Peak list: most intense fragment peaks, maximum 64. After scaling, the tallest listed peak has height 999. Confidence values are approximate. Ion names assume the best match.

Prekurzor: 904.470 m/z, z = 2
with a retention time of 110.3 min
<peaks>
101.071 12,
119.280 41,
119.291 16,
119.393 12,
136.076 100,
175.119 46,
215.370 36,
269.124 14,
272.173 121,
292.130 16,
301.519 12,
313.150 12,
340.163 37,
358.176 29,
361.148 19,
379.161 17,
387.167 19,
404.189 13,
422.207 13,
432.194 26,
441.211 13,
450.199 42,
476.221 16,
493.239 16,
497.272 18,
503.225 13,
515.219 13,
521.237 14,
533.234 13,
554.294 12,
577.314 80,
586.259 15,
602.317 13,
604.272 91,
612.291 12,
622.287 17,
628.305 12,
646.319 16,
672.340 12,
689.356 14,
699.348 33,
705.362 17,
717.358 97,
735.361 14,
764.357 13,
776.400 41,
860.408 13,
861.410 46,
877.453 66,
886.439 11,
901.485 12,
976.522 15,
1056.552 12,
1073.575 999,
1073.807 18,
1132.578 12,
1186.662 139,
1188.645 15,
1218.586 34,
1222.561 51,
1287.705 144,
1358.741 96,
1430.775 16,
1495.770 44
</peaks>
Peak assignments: {"y1 +R": 175.119, "y5": 577.314, "y6 +Q": 705.362, "y7 +A": 776.400, "y8 +T": 877.453, "y9 +V": 976.522, "y10 +P": 1073.575, "y11 +L": 1186.662, "y12 +T": 1287.705, "y13 +A": 1358.741, "b3 +AGY": 292.130, "b4 +S": 379.161, "b5 +A": 450.199, "b6 +A": 521.237, "b7 +T": 622.287, "b8 +L": 735.361, "y10-NH3": 1056.552, "b4-H2O": 361.148, "b5-H2O": 432.194, "b6-H2O": 503.225, "b7-H2O": 604.272, "b8-H2O": 717.358, "a2": 101.071, "a5": 422.207, "a6": 493.239, "PVTAQ internal": 497.272, "Y immonium": 136.076}
Top candidate: AGYSAATLPVTAQPAAYR [0.99]
Molecular formula: C81H126N22O25 | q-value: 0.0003 | Protein's organism: Gallus gallus | Measured neutral mass: 1806.925 Da | Order taken from the database: A1-Y3, P14-Y17

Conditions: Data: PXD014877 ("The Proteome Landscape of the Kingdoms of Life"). Recorded for this sample: organism: Gallus gallus; fraction: high-pH fraction 7. enzyme=trypsin. Mass spectrometer Q Exactive, fragmentation HCD.